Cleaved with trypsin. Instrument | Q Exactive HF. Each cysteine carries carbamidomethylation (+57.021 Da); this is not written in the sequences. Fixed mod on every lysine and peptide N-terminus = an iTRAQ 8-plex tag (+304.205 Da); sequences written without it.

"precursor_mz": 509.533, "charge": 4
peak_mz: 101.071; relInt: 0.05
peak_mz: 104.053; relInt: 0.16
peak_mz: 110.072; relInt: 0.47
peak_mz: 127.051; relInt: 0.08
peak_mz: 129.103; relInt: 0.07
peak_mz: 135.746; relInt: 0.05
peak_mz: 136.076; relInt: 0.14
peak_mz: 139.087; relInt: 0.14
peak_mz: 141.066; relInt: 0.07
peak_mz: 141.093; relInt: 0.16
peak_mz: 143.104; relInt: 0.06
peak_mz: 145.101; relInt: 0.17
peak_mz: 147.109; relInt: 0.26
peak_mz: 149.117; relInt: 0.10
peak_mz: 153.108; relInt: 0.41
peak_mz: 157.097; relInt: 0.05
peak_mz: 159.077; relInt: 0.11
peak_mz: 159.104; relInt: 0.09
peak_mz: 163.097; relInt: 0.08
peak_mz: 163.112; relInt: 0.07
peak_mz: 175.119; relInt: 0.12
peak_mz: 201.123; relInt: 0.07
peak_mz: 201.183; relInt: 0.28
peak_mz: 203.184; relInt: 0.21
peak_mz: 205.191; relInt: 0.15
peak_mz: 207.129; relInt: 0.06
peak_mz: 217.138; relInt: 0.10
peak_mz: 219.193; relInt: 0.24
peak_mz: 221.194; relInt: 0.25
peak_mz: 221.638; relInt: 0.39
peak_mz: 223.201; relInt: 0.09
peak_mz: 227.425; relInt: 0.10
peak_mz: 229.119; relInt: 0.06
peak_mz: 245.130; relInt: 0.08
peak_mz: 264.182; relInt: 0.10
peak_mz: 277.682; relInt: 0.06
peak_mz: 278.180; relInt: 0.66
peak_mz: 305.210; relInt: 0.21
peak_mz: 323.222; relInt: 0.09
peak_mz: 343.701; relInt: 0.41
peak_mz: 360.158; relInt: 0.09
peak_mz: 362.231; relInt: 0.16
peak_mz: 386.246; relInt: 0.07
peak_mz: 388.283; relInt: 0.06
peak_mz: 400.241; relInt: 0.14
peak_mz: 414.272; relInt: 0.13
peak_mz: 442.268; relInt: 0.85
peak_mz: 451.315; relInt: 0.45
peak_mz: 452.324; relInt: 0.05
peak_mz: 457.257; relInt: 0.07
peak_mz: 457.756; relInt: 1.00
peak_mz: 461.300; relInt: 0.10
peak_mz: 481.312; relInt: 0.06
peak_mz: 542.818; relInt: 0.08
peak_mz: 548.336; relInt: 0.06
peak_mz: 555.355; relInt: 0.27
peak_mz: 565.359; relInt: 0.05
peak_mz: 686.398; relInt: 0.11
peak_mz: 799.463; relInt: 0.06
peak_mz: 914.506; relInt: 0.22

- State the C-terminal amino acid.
  It is lysine (K).

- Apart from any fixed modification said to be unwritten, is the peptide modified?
  No reportable modification.

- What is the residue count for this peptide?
  Number of residues: 13.

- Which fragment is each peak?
  451.32 y1, 565.36 y2, 442.27 b1, 221.64 b1++, 555.36 b2, 278.18 b2++, 686.40 b3, 343.70 b3++, 400.24 b4++, 914.51 b5, 457.76 b5++, 542.82 b7++, 548.34 y2-NH3, 414.27 a1, 141.07 internal GT-H2O, 159.08 internal GT, 201.12 internal ID-CO, 217.14 internal IM-CO, 229.12 internal ID, 245.13 internal IM, 360.16 internal MID, 104.05 immonium M, 110.07 immonium H, 305.21 intact tag

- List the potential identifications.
  HIMIDLGTGNNNK (high)

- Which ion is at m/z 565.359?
  That's y2 at m/z 565.359, in other words the last 2 residues (NK), charge 1+.